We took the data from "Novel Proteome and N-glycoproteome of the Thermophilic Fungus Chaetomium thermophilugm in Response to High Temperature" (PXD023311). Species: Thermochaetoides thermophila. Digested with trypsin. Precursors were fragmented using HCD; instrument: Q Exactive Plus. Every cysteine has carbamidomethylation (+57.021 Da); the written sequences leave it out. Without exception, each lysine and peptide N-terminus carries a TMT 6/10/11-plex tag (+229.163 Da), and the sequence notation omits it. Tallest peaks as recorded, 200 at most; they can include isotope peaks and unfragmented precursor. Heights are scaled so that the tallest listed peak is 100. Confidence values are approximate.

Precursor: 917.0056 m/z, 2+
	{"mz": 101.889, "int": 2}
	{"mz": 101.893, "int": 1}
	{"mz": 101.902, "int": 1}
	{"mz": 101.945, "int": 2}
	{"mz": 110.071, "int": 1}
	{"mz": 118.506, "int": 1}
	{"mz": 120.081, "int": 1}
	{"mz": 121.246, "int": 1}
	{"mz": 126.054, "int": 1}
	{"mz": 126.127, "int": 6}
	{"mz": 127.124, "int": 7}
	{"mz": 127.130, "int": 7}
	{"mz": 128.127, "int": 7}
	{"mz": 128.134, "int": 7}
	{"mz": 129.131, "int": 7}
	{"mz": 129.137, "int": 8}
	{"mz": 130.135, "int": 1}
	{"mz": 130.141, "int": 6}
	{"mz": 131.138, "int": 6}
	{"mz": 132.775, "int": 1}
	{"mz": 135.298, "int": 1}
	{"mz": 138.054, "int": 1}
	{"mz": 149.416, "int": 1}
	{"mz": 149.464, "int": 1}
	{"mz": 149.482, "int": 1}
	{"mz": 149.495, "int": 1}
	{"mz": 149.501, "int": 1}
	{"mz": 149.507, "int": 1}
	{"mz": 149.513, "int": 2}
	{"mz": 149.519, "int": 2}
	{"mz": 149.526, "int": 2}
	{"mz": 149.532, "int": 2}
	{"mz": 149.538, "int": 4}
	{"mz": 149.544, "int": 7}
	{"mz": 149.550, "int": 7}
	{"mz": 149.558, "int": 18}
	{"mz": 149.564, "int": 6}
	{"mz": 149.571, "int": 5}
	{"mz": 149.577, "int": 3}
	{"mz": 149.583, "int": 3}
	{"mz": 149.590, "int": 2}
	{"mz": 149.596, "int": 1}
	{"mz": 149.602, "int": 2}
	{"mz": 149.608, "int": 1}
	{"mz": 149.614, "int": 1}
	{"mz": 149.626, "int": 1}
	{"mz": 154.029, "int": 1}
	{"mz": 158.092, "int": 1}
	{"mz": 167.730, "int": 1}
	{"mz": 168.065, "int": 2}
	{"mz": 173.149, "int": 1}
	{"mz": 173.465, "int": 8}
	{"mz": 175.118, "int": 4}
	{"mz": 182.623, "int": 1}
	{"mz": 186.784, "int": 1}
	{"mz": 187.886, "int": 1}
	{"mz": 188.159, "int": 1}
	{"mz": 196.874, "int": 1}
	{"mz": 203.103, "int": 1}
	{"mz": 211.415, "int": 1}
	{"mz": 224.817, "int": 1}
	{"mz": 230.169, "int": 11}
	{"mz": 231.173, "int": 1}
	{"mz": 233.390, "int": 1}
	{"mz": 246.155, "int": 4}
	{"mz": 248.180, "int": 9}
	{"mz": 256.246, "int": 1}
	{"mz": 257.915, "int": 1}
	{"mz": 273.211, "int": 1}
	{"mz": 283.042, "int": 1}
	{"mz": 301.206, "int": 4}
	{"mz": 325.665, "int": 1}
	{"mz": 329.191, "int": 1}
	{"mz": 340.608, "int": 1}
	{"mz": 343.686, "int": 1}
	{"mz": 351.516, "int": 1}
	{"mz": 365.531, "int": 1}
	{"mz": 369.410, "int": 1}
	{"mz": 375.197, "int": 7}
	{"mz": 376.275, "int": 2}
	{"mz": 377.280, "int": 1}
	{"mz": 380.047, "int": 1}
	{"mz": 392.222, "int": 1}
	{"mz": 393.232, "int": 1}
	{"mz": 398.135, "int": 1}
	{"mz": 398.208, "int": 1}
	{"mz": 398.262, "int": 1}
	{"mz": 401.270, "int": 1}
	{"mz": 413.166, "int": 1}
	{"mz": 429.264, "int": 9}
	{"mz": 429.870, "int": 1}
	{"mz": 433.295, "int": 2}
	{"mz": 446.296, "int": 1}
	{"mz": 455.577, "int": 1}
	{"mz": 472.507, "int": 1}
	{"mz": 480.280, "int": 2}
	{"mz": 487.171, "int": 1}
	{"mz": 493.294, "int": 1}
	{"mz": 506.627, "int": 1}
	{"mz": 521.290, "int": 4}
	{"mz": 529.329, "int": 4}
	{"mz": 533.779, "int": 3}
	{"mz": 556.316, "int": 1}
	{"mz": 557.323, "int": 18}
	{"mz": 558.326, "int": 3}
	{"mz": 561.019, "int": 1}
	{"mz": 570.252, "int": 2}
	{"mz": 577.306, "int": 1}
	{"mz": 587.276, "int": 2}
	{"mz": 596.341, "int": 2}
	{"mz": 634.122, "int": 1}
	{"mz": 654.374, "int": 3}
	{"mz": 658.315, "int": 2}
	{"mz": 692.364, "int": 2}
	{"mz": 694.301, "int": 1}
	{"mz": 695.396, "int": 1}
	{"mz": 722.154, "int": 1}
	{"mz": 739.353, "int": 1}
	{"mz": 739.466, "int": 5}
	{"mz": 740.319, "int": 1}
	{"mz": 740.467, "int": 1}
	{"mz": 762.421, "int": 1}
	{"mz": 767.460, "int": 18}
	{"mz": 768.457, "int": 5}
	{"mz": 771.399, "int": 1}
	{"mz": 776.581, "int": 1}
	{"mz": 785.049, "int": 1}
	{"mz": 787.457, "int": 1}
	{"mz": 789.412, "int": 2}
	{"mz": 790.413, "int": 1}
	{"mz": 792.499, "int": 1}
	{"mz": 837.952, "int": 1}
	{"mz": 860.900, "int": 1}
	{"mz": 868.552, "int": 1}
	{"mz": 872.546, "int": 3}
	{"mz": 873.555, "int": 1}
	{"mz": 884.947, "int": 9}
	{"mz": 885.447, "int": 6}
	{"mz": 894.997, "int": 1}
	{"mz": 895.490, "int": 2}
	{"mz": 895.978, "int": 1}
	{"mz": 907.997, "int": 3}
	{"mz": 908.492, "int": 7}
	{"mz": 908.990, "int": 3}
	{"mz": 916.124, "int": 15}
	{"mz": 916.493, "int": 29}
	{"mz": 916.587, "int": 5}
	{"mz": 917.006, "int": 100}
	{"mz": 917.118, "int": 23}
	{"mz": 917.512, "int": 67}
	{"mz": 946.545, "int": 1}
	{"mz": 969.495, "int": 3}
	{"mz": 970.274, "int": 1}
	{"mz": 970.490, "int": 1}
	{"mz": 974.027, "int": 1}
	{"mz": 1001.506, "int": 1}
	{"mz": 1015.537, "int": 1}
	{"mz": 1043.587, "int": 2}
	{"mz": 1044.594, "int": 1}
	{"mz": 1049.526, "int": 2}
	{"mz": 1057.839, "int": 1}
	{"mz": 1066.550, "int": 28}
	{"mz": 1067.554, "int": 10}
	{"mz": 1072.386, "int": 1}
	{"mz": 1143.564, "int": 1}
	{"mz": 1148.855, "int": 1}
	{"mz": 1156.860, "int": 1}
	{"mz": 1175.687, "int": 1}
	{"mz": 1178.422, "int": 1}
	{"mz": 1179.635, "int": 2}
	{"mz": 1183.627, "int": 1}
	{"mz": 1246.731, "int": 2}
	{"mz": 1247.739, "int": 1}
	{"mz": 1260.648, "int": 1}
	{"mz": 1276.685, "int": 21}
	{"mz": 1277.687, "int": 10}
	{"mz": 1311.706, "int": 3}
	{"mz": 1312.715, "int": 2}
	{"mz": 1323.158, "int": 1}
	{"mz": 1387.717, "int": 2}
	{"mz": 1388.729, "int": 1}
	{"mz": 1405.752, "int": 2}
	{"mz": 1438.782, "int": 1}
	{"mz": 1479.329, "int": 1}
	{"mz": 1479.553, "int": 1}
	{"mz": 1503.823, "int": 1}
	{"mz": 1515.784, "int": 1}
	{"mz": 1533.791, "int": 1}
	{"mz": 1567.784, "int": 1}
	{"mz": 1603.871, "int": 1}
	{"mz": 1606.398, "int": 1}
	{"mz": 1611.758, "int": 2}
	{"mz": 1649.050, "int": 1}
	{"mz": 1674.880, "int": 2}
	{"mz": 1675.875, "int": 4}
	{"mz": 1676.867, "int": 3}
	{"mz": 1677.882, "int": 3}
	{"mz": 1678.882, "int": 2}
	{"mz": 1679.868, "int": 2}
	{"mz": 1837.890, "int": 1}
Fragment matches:
mz,ion
175.118,y1
246.155,y2
375.197,y3
587.276,y5
658.315,y6
771.399,y7
969.495,y9
1066.550,y10
533.779,y10²⁺
1179.635,y11
1276.685,y12
301.206,b1
429.264,b2
557.323,b3
654.374,b4
767.460,b5
1175.687,b9
1246.731,b10
158.092,y1-NH3
570.252,y5-NH3
1049.526,y10-NH3
1387.717,y13-NH3
1515.784,y14-NH3
273.211,a1
401.270,a2
529.329,a3
739.466,a5
907.997,prec-H2O²⁺
908.492,prec-NH3²⁺
917.006,prec²⁺
413.166,internal-APDE
480.280,internal-PPTIA
230.169,tag ion
126.127,reporter
127.124,reporter
127.130,reporter
128.127,reporter
128.134,reporter
129.131,reporter
129.137,reporter
130.135,reporter
130.141,reporter
131.138,reporter
231.173,tag ion 13C
558.326,b3 13C
740.467,a5 13C
768.457,b5 13C
908.990,prec-NH3²⁺ 13C
917.512,prec²⁺ 13C
970.490,y9 13C
1067.554,y10 13C
1247.739,b10 13C
1277.687,y12 13C
1388.729,y13-NH3 13C
Assignment: AQQPIPPTIAPDEAR (confidence 99%)
Elemental formula: C78[13C]4H134N21[15N]O25
Monoisotopic mass: 1831.9995 Da
Error: -1.6 ppm
Share of listed intensity explained: 58%
Cleavages seen: 12 of 14
Protein: Fe2OG dioxygenase domain-containing protein (CTHT_0064990, G0SG45)
Residues: 111-125
Species: Chaetomium thermophilum
Neutral mass: 1831.997 Da